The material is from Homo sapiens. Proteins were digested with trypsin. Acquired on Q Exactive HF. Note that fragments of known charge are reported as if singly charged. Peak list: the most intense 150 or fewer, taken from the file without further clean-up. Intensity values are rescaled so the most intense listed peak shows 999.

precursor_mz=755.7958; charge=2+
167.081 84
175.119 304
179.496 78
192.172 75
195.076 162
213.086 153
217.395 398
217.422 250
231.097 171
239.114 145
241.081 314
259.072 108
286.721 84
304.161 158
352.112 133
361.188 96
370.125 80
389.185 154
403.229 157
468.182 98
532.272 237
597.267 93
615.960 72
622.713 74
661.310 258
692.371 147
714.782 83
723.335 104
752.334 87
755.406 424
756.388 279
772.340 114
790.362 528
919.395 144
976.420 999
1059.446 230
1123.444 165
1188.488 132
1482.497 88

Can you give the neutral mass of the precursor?
A neutral mass of 1509.577 Da follows from (m/z − 1.00728) × 2.

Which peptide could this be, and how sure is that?
#1 EEEM(ox)GEEEEVER (high)

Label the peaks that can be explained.
976.420 = y8 | 790.362 = y6 | 241.081 = b2-H2O | 175.119 = y1 | 661.310 = y5 | 532.272 = y4 | 231.097 = a2 | 1123.444 = y9 | 304.161 = y2 | 403.229 = y3 | 919.395 = y7 | 772.340 = y6-H2O | 370.125 = b3-H2O